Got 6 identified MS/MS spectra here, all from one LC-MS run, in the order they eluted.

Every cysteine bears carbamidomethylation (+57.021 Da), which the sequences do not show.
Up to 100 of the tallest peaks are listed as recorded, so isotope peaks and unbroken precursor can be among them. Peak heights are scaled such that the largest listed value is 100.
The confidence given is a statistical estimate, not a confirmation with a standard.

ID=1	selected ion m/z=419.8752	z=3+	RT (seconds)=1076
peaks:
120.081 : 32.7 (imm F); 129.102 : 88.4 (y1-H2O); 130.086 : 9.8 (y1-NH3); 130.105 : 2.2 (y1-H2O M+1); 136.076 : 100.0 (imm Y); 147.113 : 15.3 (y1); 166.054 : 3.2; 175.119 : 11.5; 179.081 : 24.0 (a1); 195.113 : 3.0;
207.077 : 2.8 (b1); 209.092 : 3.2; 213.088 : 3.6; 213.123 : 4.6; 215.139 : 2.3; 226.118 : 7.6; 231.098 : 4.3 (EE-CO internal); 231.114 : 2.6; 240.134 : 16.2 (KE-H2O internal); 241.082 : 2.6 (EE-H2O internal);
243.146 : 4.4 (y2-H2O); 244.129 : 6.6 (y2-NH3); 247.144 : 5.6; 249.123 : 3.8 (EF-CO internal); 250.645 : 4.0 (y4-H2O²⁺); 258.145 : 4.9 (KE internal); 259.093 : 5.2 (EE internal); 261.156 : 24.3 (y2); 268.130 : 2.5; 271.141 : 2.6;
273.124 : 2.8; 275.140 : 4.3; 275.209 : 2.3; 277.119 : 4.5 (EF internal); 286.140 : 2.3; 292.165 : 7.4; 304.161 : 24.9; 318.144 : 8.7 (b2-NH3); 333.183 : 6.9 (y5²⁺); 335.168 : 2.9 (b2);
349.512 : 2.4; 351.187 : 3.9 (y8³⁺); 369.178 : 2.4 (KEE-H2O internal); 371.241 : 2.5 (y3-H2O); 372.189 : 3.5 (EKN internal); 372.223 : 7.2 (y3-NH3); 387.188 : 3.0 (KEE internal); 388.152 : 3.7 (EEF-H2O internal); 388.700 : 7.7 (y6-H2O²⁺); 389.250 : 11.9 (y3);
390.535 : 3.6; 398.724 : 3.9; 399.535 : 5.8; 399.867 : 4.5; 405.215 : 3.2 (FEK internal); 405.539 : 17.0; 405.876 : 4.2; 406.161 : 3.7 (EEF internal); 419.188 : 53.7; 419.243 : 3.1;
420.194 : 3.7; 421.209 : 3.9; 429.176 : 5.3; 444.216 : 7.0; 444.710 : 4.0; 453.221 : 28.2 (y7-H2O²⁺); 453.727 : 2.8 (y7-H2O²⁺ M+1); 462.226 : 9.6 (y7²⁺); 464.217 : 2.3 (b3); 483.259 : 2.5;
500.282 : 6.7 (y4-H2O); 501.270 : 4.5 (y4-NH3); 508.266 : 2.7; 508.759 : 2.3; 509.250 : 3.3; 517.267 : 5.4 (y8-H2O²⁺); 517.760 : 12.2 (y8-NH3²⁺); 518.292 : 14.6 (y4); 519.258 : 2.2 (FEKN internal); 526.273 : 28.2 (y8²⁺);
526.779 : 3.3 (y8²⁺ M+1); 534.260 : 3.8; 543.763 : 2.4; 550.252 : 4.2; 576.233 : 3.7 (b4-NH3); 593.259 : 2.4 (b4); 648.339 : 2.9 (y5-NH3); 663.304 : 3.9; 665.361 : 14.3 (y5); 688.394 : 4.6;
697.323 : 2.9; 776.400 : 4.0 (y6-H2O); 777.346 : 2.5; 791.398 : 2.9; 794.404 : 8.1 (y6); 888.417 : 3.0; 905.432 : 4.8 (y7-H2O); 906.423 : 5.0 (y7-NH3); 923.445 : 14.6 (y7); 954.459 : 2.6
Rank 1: [Carbamyl]-YKEEFEKNK
Est. probability: 99%
Protein match: LIM and SH3 domain protein 1 (LASP1, Q14847)
Measured neutral mass: 1256.604 Da

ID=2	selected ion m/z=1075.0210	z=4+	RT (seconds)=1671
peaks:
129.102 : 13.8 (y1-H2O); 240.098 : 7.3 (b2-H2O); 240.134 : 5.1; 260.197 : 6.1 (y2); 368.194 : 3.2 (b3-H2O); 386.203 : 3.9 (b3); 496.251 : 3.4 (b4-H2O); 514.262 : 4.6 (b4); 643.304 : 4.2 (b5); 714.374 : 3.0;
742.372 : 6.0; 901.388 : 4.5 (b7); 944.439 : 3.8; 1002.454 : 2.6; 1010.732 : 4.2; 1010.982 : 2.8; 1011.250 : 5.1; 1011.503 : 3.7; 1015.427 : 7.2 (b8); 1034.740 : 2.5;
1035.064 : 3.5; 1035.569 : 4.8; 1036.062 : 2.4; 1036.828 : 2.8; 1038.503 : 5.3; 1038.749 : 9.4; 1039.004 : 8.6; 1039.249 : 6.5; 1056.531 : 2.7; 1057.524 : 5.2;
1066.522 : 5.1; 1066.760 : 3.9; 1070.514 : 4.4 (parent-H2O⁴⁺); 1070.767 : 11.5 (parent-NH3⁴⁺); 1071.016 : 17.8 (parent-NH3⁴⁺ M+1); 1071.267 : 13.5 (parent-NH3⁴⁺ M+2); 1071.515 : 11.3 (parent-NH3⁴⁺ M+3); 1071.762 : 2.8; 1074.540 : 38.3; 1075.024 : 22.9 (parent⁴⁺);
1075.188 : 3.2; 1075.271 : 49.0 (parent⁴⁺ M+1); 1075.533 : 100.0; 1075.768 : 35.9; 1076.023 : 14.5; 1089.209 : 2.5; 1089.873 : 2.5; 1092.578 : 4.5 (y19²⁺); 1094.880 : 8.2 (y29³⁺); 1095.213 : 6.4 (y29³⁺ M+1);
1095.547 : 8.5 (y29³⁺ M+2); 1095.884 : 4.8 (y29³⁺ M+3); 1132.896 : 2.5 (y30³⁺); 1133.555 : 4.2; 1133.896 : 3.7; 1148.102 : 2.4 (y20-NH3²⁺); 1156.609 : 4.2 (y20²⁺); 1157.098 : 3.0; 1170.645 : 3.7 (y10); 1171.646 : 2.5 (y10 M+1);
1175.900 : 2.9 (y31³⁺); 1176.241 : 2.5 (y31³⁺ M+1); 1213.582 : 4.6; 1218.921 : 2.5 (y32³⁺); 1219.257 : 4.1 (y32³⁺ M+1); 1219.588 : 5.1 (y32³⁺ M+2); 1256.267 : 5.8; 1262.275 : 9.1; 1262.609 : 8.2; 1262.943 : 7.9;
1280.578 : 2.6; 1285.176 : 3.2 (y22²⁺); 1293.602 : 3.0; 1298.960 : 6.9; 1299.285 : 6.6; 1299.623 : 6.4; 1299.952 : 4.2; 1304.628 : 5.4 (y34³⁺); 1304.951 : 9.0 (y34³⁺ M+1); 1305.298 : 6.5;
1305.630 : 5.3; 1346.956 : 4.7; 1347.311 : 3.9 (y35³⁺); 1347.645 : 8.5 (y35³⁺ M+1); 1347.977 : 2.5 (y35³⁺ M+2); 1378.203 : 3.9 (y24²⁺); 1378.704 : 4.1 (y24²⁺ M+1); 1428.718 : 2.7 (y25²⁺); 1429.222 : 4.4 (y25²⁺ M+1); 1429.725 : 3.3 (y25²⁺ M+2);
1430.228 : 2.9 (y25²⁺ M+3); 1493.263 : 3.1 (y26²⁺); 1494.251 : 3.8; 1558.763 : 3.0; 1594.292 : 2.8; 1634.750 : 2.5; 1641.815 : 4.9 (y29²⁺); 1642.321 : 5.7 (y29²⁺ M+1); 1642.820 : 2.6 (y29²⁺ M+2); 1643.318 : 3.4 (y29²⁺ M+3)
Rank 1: [Acetyl]-SQKQEEENPAEETGEEKQDTQEKEGILPERAEEAKLK
Est. probability: 99%
Protein match: Alpha-endosulfine (ENSA, O43768)
Measured neutral mass: 4296.055 Da

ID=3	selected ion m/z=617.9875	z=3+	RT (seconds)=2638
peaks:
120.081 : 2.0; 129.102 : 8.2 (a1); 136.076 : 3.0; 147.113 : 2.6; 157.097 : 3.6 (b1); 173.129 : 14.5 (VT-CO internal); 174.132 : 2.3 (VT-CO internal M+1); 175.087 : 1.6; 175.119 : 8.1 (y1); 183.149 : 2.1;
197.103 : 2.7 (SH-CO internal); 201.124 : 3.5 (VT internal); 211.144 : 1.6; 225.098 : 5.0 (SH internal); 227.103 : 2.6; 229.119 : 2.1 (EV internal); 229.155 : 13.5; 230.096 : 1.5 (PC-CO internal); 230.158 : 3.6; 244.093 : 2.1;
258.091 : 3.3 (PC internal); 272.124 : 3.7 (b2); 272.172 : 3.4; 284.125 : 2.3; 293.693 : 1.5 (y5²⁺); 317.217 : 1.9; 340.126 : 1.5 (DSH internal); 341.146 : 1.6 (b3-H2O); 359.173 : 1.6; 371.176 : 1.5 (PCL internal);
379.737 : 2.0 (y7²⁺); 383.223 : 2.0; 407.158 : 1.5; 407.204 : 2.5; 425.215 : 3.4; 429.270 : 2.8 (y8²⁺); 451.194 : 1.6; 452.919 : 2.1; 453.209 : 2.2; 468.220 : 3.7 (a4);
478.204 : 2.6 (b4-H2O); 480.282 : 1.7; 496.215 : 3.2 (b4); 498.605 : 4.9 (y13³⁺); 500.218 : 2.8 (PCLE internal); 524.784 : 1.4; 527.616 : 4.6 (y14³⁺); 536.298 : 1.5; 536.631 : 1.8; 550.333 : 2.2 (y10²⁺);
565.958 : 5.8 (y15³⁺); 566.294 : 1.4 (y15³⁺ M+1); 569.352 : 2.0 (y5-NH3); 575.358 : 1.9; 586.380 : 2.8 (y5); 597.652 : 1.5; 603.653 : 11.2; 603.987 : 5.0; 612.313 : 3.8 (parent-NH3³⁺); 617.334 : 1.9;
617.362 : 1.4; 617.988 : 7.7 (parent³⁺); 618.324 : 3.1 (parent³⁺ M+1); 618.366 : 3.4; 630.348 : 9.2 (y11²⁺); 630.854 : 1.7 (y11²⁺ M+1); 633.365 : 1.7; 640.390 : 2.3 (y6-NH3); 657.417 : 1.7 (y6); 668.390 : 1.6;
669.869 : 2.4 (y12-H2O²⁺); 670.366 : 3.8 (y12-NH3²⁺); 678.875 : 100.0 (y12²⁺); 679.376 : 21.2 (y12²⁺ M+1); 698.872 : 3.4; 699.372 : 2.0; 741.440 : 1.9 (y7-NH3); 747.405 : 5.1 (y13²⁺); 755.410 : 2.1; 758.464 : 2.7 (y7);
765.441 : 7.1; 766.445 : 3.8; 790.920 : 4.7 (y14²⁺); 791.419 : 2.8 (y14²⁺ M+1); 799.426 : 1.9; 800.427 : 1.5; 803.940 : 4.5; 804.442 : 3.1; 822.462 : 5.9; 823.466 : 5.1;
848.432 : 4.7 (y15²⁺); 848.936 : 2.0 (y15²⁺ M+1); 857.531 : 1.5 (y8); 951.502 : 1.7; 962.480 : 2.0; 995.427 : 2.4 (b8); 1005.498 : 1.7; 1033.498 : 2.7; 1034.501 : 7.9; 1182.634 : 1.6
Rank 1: [Carbamyl]-LDSHPCLEVTAAALRR
Est. probability: 99%
Protein match: Aminopeptidase B (RNPEP, Q9H4A4)
Measured neutral mass: 1850.941 Da

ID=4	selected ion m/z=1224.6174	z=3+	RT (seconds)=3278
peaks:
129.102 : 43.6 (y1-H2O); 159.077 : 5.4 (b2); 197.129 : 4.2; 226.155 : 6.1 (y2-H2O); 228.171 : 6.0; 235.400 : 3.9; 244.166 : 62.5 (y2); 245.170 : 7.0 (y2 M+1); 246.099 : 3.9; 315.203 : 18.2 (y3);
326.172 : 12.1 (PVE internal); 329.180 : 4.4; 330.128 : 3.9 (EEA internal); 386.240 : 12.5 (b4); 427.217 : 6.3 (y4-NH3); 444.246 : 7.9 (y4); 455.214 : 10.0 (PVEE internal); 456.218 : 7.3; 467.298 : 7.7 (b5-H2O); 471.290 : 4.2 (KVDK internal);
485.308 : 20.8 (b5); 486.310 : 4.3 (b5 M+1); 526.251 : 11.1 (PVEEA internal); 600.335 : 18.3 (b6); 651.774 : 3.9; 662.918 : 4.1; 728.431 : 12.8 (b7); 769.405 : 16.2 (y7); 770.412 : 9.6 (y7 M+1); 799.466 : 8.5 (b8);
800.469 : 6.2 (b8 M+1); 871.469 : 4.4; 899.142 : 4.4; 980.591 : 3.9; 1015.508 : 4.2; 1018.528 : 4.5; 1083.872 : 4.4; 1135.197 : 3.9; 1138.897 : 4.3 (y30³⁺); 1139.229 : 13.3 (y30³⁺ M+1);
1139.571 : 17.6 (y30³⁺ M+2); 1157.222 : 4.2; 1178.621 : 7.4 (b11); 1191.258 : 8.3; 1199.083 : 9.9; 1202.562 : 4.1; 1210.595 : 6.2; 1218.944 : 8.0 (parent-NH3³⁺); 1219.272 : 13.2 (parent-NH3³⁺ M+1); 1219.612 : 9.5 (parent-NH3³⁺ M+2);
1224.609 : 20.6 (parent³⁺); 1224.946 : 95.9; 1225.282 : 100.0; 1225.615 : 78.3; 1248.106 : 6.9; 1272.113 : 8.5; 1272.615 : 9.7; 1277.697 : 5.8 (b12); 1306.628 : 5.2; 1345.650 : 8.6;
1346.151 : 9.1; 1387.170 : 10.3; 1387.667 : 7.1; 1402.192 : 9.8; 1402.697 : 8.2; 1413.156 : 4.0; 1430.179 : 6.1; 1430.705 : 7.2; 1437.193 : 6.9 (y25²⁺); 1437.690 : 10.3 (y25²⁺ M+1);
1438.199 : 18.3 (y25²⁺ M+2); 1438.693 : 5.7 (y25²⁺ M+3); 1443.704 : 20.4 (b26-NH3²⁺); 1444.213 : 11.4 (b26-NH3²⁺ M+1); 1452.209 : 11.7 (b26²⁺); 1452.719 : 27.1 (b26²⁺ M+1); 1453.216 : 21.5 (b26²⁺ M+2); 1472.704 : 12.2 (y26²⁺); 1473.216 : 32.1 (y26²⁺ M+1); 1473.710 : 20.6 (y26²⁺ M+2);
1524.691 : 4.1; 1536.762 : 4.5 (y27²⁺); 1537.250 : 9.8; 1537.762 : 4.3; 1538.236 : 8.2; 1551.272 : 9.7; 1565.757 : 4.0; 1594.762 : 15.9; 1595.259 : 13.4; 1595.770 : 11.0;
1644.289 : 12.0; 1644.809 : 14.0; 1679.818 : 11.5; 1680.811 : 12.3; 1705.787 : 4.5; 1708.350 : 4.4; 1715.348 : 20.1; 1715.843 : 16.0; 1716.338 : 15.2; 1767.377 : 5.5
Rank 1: TGVKVDKATFMVGSYGPRPEEYEFLTPVEEAPK
Est. probability: 90%
Protein match: Rho GDP-dissociation inhibitor 2 (ARHGDIB, P52566)
Measured neutral mass: 3670.830 Da

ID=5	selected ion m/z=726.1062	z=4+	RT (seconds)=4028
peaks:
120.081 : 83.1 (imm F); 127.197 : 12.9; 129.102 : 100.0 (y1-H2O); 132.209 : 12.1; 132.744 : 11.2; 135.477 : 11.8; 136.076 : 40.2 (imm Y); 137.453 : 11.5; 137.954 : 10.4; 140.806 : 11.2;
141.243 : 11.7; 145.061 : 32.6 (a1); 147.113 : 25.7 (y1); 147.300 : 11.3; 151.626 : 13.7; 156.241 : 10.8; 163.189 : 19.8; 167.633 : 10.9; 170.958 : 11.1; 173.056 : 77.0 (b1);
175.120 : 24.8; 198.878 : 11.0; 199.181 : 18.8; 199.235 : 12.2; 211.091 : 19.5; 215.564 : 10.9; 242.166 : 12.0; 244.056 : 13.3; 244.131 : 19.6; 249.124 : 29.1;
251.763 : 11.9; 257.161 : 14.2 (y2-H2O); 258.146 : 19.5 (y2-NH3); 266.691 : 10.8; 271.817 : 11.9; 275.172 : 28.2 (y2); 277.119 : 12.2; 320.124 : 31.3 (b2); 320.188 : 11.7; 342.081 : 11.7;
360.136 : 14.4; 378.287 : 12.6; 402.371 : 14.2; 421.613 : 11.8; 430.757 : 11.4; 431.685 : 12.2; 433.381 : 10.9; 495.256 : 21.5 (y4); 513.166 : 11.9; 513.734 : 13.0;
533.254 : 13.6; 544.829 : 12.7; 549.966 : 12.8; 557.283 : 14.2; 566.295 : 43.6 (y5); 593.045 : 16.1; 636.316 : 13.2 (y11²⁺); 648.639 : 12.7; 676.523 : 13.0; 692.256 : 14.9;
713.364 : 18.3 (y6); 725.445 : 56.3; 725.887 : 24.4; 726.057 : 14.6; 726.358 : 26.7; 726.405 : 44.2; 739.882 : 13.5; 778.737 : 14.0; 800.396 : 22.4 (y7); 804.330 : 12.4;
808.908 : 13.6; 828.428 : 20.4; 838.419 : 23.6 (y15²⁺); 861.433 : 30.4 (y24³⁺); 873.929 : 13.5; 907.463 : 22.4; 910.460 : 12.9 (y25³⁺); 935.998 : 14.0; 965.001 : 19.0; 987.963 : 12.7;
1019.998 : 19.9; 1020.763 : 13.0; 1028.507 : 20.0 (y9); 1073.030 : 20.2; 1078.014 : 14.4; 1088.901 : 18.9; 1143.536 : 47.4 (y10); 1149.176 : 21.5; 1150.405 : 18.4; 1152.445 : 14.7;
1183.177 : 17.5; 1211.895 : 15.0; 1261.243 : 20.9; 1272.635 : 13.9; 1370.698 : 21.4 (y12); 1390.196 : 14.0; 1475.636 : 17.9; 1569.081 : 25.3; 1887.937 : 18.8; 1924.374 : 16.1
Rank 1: [Carbamyl]-EFGGGHIKDELFGTVKDDLSFAGYQK
Est. probability: 99%
Protein match: Twinfilin-2 (TWF2, Q6IBS0)
Measured neutral mass: 2900.396 Da

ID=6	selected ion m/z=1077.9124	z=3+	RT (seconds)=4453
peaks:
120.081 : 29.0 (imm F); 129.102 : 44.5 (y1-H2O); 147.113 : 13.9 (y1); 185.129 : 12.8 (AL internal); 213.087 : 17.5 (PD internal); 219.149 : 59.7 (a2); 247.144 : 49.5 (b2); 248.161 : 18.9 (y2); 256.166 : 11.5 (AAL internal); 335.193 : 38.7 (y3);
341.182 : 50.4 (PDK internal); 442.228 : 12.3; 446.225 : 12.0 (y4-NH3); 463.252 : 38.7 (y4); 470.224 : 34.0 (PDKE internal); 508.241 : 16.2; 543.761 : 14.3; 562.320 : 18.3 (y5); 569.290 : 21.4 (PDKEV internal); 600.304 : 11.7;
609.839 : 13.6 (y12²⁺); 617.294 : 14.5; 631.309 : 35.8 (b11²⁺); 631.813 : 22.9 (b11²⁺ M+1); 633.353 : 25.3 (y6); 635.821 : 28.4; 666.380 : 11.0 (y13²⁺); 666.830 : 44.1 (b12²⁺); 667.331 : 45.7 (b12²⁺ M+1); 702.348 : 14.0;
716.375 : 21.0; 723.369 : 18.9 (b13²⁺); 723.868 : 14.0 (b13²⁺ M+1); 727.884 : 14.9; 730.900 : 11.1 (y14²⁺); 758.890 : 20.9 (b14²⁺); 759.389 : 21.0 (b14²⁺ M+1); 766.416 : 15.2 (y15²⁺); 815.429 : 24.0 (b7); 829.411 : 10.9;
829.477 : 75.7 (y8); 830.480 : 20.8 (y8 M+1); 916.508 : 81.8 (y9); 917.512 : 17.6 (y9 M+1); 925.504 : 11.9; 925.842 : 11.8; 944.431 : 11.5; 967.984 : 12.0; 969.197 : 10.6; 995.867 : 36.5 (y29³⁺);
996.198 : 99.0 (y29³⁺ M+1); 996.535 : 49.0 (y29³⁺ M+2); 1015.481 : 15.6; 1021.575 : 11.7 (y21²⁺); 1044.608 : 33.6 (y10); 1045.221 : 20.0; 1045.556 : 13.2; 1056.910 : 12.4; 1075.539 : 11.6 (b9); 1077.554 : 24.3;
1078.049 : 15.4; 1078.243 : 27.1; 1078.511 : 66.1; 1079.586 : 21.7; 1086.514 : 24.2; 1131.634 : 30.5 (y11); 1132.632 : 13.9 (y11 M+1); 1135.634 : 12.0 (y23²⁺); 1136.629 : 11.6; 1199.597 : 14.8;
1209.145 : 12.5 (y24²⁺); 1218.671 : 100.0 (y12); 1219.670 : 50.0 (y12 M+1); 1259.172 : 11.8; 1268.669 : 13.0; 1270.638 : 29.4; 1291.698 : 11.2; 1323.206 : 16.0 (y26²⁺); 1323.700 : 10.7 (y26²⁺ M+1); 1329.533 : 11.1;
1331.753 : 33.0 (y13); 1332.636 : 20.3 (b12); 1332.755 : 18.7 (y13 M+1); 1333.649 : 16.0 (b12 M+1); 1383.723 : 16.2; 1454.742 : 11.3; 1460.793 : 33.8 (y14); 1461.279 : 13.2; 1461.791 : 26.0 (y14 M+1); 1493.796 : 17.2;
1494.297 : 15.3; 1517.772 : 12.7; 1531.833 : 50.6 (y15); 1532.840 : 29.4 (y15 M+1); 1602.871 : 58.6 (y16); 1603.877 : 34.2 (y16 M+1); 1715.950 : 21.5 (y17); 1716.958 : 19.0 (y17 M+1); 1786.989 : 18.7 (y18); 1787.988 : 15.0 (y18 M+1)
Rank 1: VFPDKEVM[Oxidation]LDAALALAAEISSKSPVAVQSTK
Est. probability: 99%
Protein match: Delta(3,5)-Delta(2,4)-dienoyl-CoA isomerase, mitochondrial (ECH1, Q13011)
Measured neutral mass: 3230.715 Da

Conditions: The sample comes from Homo sapiens. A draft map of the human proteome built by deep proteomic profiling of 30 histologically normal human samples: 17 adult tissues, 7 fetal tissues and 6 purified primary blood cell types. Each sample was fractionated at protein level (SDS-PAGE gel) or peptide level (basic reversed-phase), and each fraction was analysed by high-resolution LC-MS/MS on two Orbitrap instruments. The sample: clinical group: histologically normal; time: adult; material: natural killer cells; extract: basic reversed-phase peptide fractionation; method: basic reversed-phase fractionation, LTQ Orbitrap Elite; fraction: 02. Proteolytic enzyme: trypsin. Fragmentation method: HCD.